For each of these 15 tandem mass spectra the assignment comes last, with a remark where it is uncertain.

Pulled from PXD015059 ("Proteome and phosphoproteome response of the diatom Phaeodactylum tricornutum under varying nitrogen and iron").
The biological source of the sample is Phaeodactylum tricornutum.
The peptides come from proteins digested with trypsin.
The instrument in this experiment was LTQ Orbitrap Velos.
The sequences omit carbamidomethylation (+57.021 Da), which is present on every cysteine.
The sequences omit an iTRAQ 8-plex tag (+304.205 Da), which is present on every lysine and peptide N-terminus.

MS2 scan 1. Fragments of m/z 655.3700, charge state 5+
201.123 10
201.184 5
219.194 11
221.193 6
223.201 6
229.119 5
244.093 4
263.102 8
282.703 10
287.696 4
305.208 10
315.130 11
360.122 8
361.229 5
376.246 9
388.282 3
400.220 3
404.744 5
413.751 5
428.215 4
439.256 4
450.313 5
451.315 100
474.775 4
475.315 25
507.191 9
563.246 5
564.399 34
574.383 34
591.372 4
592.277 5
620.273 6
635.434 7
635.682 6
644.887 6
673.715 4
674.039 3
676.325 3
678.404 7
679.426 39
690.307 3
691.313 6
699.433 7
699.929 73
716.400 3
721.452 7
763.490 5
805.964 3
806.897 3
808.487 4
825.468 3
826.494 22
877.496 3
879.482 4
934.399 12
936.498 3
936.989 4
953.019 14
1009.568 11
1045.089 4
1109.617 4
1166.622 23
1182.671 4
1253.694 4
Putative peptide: AVVFSSAKPDM[Oxidation]FIAGADIFDIK picked at isotope +2, 98%
Observed mass: 3271.814 Da (M+2 peak)
Marked peaks:
y1 +K	451.315
y2 +I	564.399
y2^2+	282.703
y3 +D	679.426
y4 +F	826.494
y4^2+	413.751
y8	1182.671
y9 +A	1253.694
y14^2+	936.989
b1 +A	376.246
b2 +V	475.315
b3 +V	574.383
b4 +F	721.452
b5 +S	808.487
b8^2+ +SAK	699.929
b10^2+ +PD	805.964
b11^2+ +M[Oxidation]	879.482
b12^2+ +F	953.019
b13^2+ +I	1009.568
b14^2+ +A	1045.089
b17^2+ +GAD	1166.622
y4-H2O^2+	404.744
b6-H2O	877.496
int(DI-CO)	201.123
int(DI)	229.119
int(GAD)	244.093
int(FD)	263.102
int(AGAD)	315.130
int(PDM[Oxidation])	360.122
int(PDM[Oxidation]F)	507.191
int(SAK)	591.372
int(PDM[Oxidation]FI)	620.273
int(SSAK)	678.404
int(PDM[Oxidation]FIA)	691.313

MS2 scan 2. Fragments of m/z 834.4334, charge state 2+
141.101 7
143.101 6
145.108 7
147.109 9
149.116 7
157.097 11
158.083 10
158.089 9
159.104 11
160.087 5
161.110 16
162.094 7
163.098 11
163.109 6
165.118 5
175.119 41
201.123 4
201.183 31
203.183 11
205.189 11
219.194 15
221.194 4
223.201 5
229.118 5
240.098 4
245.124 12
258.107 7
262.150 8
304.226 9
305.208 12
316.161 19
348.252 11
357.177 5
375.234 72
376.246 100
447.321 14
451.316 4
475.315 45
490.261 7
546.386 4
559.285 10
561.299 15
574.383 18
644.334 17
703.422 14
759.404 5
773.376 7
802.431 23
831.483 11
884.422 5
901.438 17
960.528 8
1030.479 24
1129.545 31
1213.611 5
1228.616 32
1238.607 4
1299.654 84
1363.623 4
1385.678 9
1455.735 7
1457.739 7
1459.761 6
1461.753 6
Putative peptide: AVVEQQ[Deamidated]M[Oxidation]ADLSR, 90% / AVVEQQM[Oxidation]ADLSR picked at isotope +1, 5%
Error: +1.2 ppm; Observed mass: 1666.852 Da
Marked peaks for the first candidate:
y1 +R	175.119
y2 +S	262.150
y3 +L	375.234
y4 +D	490.261
y5 +A	561.299
b1 +A	376.246
b2 +V	475.315
b3 +V	574.383
b4 +E	703.422
b5 +Q	831.483
b6 +Q[Deamidated]	960.528
y2-NH3	245.124
y6-CH4SO	644.334
y7-CH4SO	773.376
y8-CH4SO	901.438
y9-CH4SO	1030.479
y10-CH4SO	1129.545
y11-CH4SO	1228.616
a1	348.252
a2	447.321
a3	546.386
precursor-CH4SO^2+	802.431
int(VEQ)	357.177

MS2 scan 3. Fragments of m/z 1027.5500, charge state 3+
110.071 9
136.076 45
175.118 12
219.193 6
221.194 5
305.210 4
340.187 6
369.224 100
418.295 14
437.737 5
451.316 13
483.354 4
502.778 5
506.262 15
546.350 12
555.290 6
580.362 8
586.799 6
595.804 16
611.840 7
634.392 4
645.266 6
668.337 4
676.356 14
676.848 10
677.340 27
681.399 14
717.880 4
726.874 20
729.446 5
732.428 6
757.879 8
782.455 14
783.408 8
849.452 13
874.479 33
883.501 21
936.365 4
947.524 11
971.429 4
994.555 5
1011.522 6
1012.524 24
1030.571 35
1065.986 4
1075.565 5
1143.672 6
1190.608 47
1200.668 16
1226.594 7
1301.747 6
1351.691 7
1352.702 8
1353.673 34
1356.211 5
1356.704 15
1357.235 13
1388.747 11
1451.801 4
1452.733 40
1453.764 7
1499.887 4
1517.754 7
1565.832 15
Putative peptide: GSAITDYPIEYLILQSHPPVPDPPR picked at isotope +1, 50% / GSAITDYPIEYLILQ[Deamidated]SHPPVPDPPR, 35% / other, 15%
Observed mass: 3079.628 Da (M+1 peak)
Marked peaks for the first candidate:
y1 +R	175.118
y3 +PP	369.224
y8	874.479
y8^2+	437.737
y9 +H	1011.522
y9^2+	506.262
b6	849.452
b7 +Y	1012.524
b10 +PIE	1351.691
b22^2+	1356.211
y13-H2O^2+	717.880
int(PIE)	340.187
imm. H	110.071
imm. Y	136.076
intact tag	305.210
b10 isotope	1352.702
b22^2+ isotope	1356.704

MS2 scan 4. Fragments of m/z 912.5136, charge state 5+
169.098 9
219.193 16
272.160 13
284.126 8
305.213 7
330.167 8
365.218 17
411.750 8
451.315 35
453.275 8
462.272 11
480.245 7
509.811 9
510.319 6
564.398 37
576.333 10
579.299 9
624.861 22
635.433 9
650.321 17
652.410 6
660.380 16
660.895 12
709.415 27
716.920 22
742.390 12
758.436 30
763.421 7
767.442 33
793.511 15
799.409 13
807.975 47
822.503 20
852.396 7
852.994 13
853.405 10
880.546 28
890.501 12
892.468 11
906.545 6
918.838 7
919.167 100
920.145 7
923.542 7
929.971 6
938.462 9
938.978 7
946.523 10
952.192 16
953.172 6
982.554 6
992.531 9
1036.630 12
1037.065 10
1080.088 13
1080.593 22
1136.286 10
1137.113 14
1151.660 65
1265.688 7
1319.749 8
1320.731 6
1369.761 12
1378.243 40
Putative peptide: SFAVLTLDPALTVAVPEGTVISGKNEDGSTVSGTALK picked at isotope +1, 60% / SFAVLTLDPALTVAVPEGTVISGKN[Deamidated]EDGSTVSGTALK, 20% / other, 20%
Observed mass: 4557.532 Da (M+1 peak)
Marked peaks for the first candidate:
y1 +K	451.315
y2 +L	564.398
y3 +A	635.433
y5 +GT	793.511
y6 +S	880.546
y16^2+	1080.088
y22^2+	1378.243
y22^3+	919.167
y23^3+ +V	952.192
y29^3+	1136.286
b4	709.415
b5 +L	822.503
b6 +T	923.542
b7 +L	1036.630
b8 +D	1151.660
b10 +PA	1319.749
y21-H2O^2+	1320.731
int(PA)	169.098
int(TVA)	272.160
int(TLD)	330.167
intact tag	305.213
y16^2+ isotope	1080.593

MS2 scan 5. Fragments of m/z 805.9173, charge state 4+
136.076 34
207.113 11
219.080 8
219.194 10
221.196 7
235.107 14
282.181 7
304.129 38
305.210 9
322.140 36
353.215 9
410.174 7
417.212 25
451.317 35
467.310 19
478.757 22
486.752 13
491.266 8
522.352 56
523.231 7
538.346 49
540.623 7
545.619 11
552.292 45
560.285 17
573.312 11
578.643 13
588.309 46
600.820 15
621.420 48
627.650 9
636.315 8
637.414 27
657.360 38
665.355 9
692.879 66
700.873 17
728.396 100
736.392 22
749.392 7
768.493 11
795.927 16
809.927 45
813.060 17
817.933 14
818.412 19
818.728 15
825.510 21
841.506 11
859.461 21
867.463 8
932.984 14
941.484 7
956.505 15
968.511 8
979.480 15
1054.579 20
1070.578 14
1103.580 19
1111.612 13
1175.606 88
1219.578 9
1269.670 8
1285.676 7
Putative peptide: none found
Observed mass: 3219.640 Da

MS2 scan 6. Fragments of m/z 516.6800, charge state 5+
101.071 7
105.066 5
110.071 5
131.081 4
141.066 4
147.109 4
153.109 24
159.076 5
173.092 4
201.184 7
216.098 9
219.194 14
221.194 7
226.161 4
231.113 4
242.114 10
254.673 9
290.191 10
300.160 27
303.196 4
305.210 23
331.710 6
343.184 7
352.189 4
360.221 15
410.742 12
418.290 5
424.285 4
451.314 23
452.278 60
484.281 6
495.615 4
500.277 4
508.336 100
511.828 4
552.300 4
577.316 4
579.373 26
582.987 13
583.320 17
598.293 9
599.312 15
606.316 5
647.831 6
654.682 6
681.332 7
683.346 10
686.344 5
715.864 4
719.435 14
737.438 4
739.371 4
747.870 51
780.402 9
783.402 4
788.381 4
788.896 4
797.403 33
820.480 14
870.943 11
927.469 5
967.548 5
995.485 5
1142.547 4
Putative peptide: FM[Oxidation]SQPFHVAEVFTGTAGK picked at isotope +1, 95%
Observed mass: 2578.364 Da (M+1 peak)
Marked peaks:
y1 +K	451.314
y1^2+	226.161
y2 +G	508.336
y2^2+	254.673
y3 +A	579.373
y3^2+	290.191
y5 +GT	737.438
b1 +F	452.278
b2 +M[Oxidation]	599.312
b3 +S	686.344
b7^2+	598.293
b8^2+ +V	647.831
b9^2+ +A	683.346
b10^2+ +E	747.870
b11^2+ +V	797.403
b12^2+ +F	870.943
y4-H2O^2+	331.710
y5-H2O	719.435
y5-H2O^2+	360.221
y6-H2O	820.480
y6-H2O^2+	410.742
y7-H2O	967.548
y7-H2O^2+	484.281
b11-NH3^2+	788.896
a1	424.285
int(TG-CO)	131.081
int(TG-H2O)	141.066
int(TG)	159.076
int(TA)	173.092
int(SQ)	216.098
int(PFHVAE)	681.332
imm. Q	101.071
imm. H	110.071
intact tag	305.210

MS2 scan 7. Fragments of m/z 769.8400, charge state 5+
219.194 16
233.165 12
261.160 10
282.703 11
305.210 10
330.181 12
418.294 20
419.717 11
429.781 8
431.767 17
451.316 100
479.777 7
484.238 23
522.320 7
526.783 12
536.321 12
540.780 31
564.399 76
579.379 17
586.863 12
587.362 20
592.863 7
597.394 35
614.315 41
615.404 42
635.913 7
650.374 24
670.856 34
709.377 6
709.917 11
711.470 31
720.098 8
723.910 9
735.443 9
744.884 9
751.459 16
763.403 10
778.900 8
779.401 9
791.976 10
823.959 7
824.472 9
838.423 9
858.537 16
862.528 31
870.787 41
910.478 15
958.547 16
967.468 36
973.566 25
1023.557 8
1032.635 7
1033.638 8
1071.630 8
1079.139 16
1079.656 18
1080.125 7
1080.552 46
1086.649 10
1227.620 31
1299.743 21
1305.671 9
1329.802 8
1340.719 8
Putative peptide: IGSM[Oxidation]EEIFLFSLPVKEAEIIDFFLK picked at isotope +1, 99%
Observed mass: 3844.164 Da (M+1 peak)
Marked peaks:
y1 +K	451.316
y2 +L	564.399
y2^2+	282.703
y3 +F	711.470
y4 +F	858.537
y5 +D	973.566
y6 +I	1086.649
y13^2+	1079.139
b1 +I	418.294
b4 +GSM[Oxidation]	709.377
b5 +E	838.423
b6 +E	967.468
b7 +I	1080.552
b8 +F	1227.620
b9 +L	1340.719
int(PVKEAE)	958.547
intact tag	305.210

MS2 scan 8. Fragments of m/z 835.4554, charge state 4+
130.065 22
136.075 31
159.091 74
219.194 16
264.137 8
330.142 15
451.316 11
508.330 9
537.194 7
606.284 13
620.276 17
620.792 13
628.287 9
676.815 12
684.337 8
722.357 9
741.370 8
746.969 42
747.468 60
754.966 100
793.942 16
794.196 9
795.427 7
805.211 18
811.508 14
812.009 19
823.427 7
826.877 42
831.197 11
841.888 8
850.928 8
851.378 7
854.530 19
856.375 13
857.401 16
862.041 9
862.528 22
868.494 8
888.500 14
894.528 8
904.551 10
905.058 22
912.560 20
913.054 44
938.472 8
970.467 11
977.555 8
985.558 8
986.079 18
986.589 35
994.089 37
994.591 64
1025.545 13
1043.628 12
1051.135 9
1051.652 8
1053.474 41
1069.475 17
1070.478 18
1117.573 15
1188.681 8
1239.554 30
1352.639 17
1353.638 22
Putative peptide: SGTSWDDWLYTTLP[Oxidation]NLKVEGK, 65% / other, 35%
Observed mass: 3337.792 Da
Marked peaks:
y1 +K	451.316
y2 +G	508.330
y8^2+	754.966
y9^2+ +L	811.508
y10^2+ +T	862.041
y11^2+ +T	912.560
y12^2+ +Y	994.089
b5	823.427
b7 +DD	1053.474
b8 +W	1239.554
b9 +L	1352.639
y12-NH3^2+	985.558
a5	795.427
precursor-NH3^4+	831.197
imm. Y	136.075
imm. W	159.091
y9^2+ isotope	812.009
y12^2+ isotope	994.591
b9 isotope	1353.638

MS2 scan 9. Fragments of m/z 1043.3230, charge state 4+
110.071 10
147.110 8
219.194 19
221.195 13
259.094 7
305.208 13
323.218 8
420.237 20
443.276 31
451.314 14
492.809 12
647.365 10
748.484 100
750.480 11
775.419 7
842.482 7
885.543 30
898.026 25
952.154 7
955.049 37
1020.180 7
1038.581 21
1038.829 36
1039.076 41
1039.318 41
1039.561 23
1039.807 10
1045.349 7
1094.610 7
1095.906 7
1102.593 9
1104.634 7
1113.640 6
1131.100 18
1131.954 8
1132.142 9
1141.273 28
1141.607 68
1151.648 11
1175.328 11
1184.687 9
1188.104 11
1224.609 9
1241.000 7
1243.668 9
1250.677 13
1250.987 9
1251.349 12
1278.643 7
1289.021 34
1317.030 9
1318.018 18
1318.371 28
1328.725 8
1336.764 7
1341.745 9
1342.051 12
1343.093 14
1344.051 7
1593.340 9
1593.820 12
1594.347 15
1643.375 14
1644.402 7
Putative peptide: DNIAGLVDFLKNPTTYDGLESIAEVHPSIK picked at isotope +1, 99%
Observed mass: 4169.263 Da (M+1 peak)
Marked peaks:
y1 +K	451.314
y4 +PSI	748.484
y5 +H	885.543
y5^2+	443.276
y6^2+ +V	492.809
y7 +E	1113.640
y8 +A	1184.687
y13^2+	842.482
y18^2+	1131.100
y19^2+ +N	1188.104
y24^3+	1094.610
y29^3+	1250.677
b1 +D	420.237
b3 +NI	647.365
b5 +AG	775.419
b8 +LVD	1102.593
b11^2+ +FLK	898.026
b12^2+ +N	955.049
b15^2+ +PTT	1104.634
b17^2+ +YD	1243.668
b19^2+ +GL	1328.725
b24^2+	1593.340
b26^3+ +VH	1141.273
precursor-H2O^4+	1038.581
precursor-NH3^4+	1038.829
imm. H	110.071
precursor-NH3^4+ isotope	1039.076
precursor-NH3^4+ 2nd isotope	1039.318
precursor-NH3^4+ 3rd isotope	1039.561
b26^3+ isotope	1141.607

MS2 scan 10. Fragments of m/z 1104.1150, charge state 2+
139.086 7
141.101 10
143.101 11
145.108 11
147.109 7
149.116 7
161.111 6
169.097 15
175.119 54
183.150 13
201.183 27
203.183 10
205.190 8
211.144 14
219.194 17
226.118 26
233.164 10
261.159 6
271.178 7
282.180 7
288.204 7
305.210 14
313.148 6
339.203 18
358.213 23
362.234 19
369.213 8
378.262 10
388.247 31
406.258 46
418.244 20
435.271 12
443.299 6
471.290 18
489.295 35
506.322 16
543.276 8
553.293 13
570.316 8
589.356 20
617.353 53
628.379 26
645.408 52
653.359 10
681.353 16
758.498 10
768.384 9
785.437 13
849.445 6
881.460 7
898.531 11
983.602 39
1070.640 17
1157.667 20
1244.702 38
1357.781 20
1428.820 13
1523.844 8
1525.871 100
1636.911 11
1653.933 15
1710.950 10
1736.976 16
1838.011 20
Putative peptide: TM[Oxidation]QPAISSSPQIPIFIR picked at isotope +1, 99%
Observed mass: 2206.215 Da (M+1 peak)
Marked peaks:
y1 +R	175.119
y2 +I	288.204
y3 +F	435.271
y5 +PI	645.408
y6 +I	758.498
y8 +PQ	983.602
y9 +S	1070.640
y10 +S	1157.667
y11 +S	1244.702
y12 +I	1357.781
y13 +A	1428.820
y14 +P	1525.871
y15 +Q	1653.933
b1 +T	406.258
b2 +M[Oxidation]	553.293
b3 +Q	681.353
b5 +PA	849.445
y2-NH3	271.178
y3-NH3	418.244
y5-NH3	628.379
y15-NH3	1636.911
y16-CH4SO	1736.976
b2-CH4SO	489.295
b3-CH4SO	617.353
b6-CH4SO	898.531
a1	378.262
a3	653.359
int(PA-CO)	141.101
int(PA)	169.097
int(IP-CO)	183.150
int(IP)	211.144
int(QP)	226.118
int(IF-CO)	233.164
int(IF)	261.159
int(PAI)	282.180
int(SPQ)	313.148
int(PQI)	339.203
int(PIF)	358.213
int(PAIS)	369.213
int(PAISSS)	543.276
intact tag	305.210

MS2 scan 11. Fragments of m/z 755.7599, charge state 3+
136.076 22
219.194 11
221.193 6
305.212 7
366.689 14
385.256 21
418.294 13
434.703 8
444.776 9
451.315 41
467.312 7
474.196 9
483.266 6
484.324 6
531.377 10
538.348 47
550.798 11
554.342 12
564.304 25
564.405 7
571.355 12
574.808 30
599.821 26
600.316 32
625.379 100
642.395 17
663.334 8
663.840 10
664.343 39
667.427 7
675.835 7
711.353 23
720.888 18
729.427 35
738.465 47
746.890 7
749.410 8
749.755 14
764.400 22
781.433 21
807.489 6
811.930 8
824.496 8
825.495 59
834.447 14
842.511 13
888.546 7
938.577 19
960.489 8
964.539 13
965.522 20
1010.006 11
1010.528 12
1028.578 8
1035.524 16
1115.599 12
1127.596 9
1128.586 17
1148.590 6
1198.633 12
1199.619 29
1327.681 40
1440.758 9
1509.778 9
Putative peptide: LLGFDN[Deamidated]YAQLSLSSK, 55% / LLGFDNYAQ[Deamidated]LSLSSK, 40%
Observed mass: 2264.258 Da
Marked peaks for the first candidate:
y1 +K	451.315
y2 +S	538.348
y3 +S	625.379
y4 +L	738.465
y5 +S	825.495
y6 +L	938.577
b1 +L	418.294
b2 +L	531.377
b6	965.522
b7 +Y	1128.586
b8 +A	1199.619
b9 +Q	1327.681
b10 +L	1440.758
y5-H2O	807.489
b11-H2O	1509.778
precursor-H2O^3+	749.755
imm. Y	136.076
intact tag	305.212

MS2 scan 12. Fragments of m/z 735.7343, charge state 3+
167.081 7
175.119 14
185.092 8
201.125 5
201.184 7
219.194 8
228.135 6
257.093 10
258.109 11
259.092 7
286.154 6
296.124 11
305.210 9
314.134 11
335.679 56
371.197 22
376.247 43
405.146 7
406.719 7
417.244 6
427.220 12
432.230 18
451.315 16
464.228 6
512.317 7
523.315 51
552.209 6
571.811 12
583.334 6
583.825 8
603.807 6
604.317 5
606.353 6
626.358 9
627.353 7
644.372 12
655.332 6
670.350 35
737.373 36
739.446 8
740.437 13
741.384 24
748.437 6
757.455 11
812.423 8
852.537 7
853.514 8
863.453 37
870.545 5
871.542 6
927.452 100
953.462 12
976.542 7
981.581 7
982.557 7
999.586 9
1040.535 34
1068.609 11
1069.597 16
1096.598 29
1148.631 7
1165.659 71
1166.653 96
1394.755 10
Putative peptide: AFM[Oxidation]AADLPS[Dehydrated]ELINLLER, 85% / other, 15%
Error: -0.3 ppm; Observed mass: 2204.181 Da
Marked peaks:
y1 +R	175.119
y3 +LE	417.244
y5 +NL	644.372
y6 +I	757.455
y7 +L	870.545
y8 +E	999.586
y9 +S[Dehydrated]	1068.609
y10 +P	1165.659
y10^2+	583.334
b1 +A	376.247
b2 +F	523.315
b3 +M[Oxidation]	670.350
b4 +A	741.384
b5 +A	812.423
b6 +D	927.452
b7 +L	1040.535
y2-H2O	286.154
y4-H2O	512.317
y5-H2O	626.358
y5-NH3	627.353
y6-H2O	739.446
y6-NH3	740.437
y7-H2O	852.537
y7-NH3	853.514
y8-H2O	981.581
y8-NH3	982.557
y10-NH3	1148.631
b3-CH4SO	606.353
b6-CH4SO	863.453
b7-CH4SO	976.542
int(PS[Dehydrated])	167.081
int(IN)	228.135
int(AAD)	258.109
int(PS[Dehydrated]E)	296.124
int(M[Oxidation]AAD)	405.146
intact tag	305.210
y7 isotope	871.542
y10 isotope	1166.653

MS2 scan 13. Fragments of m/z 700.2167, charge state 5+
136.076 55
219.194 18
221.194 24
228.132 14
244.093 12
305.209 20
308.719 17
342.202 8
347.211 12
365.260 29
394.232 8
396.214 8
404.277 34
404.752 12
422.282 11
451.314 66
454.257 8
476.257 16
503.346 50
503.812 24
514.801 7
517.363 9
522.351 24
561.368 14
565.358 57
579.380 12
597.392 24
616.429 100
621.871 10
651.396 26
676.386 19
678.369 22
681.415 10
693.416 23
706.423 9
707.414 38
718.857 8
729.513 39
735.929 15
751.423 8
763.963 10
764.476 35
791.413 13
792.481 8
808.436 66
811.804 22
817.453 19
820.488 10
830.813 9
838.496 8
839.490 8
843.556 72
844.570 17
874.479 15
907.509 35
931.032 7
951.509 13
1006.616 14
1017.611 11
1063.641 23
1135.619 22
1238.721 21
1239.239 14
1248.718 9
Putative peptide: VVLINYGPEAGKLATIIDIVDQNK picked at isotope +1, 99%
Observed mass: 3496.047 Da (M+1 peak)
Marked peaks:
y1 +K	451.314
y2 +N	565.358
y3 +Q	693.416
y3^2+	347.211
y4 +D	808.436
y5 +V	907.509
y5^2+	454.257
y7 +DI	1135.619
y17^3+	811.804
y18^3+ +G	830.813
b1 +V	404.277
b2 +V	503.346
b3 +L	616.429
b4 +I	729.513
b5 +N	843.556
b6 +Y	1006.616
b7 +G	1063.641
b14^2+	1017.611
b18^2+	1238.721
y3-NH3	676.386
y4-NH3	791.413
y4-NH3^2+	396.214
int(IN)	228.132
int(DQ)	244.093
int(IID)	342.202
imm. Y	136.076
intact tag	305.209

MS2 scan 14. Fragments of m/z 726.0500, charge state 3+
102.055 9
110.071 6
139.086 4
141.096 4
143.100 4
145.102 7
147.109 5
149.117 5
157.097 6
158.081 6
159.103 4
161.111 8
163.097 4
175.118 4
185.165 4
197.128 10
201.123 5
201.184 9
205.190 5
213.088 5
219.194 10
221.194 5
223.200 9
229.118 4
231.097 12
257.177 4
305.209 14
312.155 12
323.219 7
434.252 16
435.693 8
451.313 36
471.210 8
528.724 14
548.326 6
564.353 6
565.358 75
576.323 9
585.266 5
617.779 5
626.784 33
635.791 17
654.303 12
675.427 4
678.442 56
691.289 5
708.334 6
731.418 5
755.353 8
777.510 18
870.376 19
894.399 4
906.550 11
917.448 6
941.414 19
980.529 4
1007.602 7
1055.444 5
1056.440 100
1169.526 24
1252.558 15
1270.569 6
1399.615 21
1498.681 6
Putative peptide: EGM[Dioxidation]TDADLTEVINK, 90%
Error: +4.2 ppm; Observed mass: 2175.128 Da
Marked peaks:
y1 +K	451.313
y2 +N	565.358
y3 +I	678.442
y4 +V	777.510
y5 +E	906.550
y6 +T	1007.602
b1 +E	434.252
b3 +GM[Dioxidation]	654.303
b4 +T	755.353
b5 +D	870.376
b6 +A	941.414
b7 +D	1056.440
b8 +L	1169.526
b9 +T	1270.569
b10 +E	1399.615
b11 +V	1498.681
y2-NH3	548.326
b9-H2O	1252.558
int(DL-CO)	201.123
int(TE-H2O)	213.088
int(DL)	229.118
int(TE)	231.097
imm. E	102.055
intact tag	305.209

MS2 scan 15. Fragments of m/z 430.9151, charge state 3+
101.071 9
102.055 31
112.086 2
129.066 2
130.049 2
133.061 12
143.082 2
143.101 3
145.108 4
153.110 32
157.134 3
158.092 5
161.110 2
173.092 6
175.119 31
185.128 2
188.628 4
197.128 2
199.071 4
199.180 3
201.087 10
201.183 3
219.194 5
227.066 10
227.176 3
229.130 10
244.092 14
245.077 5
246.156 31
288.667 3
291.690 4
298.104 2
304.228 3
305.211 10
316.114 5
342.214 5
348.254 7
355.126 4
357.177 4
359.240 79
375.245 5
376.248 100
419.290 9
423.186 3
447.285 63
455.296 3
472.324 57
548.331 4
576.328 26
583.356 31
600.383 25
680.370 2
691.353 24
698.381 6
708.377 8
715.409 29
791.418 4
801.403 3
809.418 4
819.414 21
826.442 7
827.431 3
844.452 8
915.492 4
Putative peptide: AAQ[Deamidated]DQLLAR, 99%
Error: -0.9 ppm; Observed mass: 1289.723 Da
Marked peaks:
y1 +R	175.119
y2 +A	246.156
y3 +L	359.240
y4 +L	472.324
y5 +Q	600.383
y6 +D	715.409
y7 +Q[Deamidated]	844.452
y8 +A	915.492
b1 +A	376.248
b2 +A	447.285
b3 +Q[Deamidated]	576.328
b4 +D	691.353
b5 +Q	819.414
y1-NH3	158.092
y2-NH3	229.130
y3-NH3	342.214
y4-NH3	455.296
y5-NH3	583.356
y6-NH3	698.381
y7-H2O	826.442
y7-NH3	827.431
b5-H2O	801.403
a1	348.254
a2	419.290
a3	548.331
a5	791.418
int(LA-CO)	157.134
int(AQ[Deamidated]-CO)	173.092
int(LA)	185.128
int(LL-CO)	199.180
int(AQ[Deamidated])	201.087
int(LL)	227.176
int(DQ)	244.092
int(Q[Deamidated]D)	245.077
int(AQ[Deamidated]D)	316.114
int(DQL)	357.177
imm. Q	101.071
imm. R-NH3	112.086
intact tag	305.211